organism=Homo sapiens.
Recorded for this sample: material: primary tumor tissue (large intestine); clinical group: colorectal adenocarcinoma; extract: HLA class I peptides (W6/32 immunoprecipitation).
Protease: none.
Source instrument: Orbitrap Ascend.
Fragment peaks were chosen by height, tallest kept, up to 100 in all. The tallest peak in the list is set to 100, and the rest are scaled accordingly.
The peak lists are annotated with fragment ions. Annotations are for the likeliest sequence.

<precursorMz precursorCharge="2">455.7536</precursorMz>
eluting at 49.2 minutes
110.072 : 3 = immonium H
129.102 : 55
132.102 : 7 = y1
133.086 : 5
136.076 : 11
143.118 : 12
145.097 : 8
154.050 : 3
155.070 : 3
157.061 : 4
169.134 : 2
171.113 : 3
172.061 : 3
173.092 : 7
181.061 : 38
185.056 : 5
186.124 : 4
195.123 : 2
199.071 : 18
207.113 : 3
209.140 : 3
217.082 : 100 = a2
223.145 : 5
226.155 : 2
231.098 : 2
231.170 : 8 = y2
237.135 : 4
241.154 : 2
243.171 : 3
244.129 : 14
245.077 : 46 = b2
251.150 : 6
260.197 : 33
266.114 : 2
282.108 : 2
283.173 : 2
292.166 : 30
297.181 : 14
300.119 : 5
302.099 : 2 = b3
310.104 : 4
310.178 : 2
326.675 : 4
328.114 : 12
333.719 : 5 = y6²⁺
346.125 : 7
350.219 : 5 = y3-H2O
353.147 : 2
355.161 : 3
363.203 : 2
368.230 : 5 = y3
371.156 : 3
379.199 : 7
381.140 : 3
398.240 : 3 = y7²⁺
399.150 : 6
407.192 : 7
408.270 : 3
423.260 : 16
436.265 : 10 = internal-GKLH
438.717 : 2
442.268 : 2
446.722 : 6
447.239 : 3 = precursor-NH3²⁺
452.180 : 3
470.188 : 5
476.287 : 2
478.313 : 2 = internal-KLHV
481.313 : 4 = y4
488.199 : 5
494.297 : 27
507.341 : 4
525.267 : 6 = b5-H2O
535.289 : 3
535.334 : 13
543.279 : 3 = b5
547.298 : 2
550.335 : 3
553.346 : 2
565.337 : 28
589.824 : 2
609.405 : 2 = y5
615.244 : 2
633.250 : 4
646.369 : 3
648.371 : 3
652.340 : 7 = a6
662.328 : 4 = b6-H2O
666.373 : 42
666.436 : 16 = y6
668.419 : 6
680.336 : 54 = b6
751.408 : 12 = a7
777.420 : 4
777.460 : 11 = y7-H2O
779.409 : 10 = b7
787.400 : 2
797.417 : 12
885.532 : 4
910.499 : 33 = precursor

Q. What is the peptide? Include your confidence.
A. DEGKLHVL (0.99)

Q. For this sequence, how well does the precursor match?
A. Theoretical m/z 455.7533; mass error +0.7 ppm.

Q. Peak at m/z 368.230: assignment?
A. The peak at m/z 368.230 comes from y3, that is, the last 3 residues (HVL), charge 1+.

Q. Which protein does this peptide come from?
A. Nuclear cap-binding protein subunit 1 (NCBP1, Q09161), residues 580 to 587.